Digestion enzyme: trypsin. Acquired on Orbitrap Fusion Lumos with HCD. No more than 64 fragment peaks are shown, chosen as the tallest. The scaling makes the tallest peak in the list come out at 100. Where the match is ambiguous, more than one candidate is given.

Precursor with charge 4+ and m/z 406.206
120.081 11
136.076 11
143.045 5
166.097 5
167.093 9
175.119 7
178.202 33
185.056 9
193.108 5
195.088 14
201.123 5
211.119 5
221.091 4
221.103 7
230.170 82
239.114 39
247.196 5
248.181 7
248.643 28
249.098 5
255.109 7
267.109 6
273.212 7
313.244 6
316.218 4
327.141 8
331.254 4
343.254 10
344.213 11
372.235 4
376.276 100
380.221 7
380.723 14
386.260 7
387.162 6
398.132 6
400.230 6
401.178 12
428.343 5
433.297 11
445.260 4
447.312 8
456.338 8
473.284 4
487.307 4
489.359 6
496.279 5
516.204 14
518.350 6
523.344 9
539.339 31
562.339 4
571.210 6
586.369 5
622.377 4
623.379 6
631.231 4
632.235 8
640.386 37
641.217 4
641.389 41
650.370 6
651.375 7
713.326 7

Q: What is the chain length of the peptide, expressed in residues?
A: Residues: 11.

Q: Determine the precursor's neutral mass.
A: Neutral mass = 4 × (m/z − 1.00728) = 1620.795 Da.

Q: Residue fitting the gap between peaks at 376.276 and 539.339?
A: With a residue mass of 163.063, tyrosine (Y) matches the gap of 163.063.

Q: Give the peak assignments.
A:
m/z 136.076: imm Y
m/z 230.170: whole tag
m/z 376.276: y1
m/z 380.221: y4-18^2+
m/z 387.162: b3
m/z 401.178: DRE internal
m/z 516.204: b4
m/z 539.339: y2
m/z 622.377: y3-18
m/z 631.231: b5
m/z 640.386: y3

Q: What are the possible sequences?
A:
#1 DDREDITHTYK[+229.1629] - almost certain

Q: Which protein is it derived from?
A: Protein-glutamine gamma-glutamyltransferase 2 (Tgm2, P21981), residues 434 to 444.

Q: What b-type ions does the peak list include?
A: b3, b4 and b5.

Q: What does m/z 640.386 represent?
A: m/z 640.386 corresponds to y3, i.e. the last 3 residues (TYK), charge 1+.